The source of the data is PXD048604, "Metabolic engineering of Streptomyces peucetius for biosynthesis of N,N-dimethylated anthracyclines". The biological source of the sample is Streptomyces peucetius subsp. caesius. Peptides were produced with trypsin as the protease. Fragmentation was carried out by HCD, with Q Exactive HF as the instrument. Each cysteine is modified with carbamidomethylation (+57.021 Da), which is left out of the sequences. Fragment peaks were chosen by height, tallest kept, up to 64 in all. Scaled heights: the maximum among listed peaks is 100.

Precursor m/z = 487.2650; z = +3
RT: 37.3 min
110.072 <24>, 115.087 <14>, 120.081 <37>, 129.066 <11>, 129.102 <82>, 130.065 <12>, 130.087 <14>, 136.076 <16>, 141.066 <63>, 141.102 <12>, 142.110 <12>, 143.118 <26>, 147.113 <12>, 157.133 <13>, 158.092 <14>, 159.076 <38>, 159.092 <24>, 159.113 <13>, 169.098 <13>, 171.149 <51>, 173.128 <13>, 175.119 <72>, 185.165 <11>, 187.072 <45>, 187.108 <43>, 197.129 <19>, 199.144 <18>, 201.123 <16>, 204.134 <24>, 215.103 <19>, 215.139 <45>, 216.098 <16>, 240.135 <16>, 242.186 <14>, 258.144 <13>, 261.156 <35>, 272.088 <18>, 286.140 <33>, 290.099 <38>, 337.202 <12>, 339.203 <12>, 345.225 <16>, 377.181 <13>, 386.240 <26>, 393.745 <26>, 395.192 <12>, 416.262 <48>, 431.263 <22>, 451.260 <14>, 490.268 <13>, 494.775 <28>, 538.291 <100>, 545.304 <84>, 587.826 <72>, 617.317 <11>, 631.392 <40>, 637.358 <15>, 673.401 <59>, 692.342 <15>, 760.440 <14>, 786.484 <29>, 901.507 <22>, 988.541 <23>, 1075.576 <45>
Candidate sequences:
1. ADVVSSDLKEAGLR | confident
Chemical formula: C61H106N18O23
Explained intensity: 59%
Bonds covered: 11 of 13
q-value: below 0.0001
Peak annotations:
| m/z | ion |
|---|---|
| 129.066 | internal AG |
| 158.092 | y1-NH3 |
| 159.076 | a2 |
| 159.113 | internal VS-CO |
| 169.098 | internal VS-H2O |
| 171.149 | internal VV-CO |
| 175.119 | y1 |
| 187.072 | b2 |
| 187.108 | internal VS |
| 199.144 | internal VV |
| 215.103 | internal DV |
| 242.186 | internal LK |
| 258.144 | a3 |
| 272.088 | internal SSD-H2O |
| 286.140 | b3 |
| 290.099 | internal SSD |
| 337.202 | y6²⁺ |
| 345.225 | y3 |
| 393.745 | y7²⁺ |
| 416.262 | y4 |
| 451.260 | y8²⁺ |
| 494.775 | y9²⁺ |
| 538.291 | y10²⁺ |
| 545.304 | y5 |
| 587.826 | y11²⁺ |
| 637.358 | y12²⁺ |
| 673.401 | y6 |
| 786.484 | y7 |
| 901.507 | y8 |
| 988.541 | y9 |
| 1075.576 | y10 |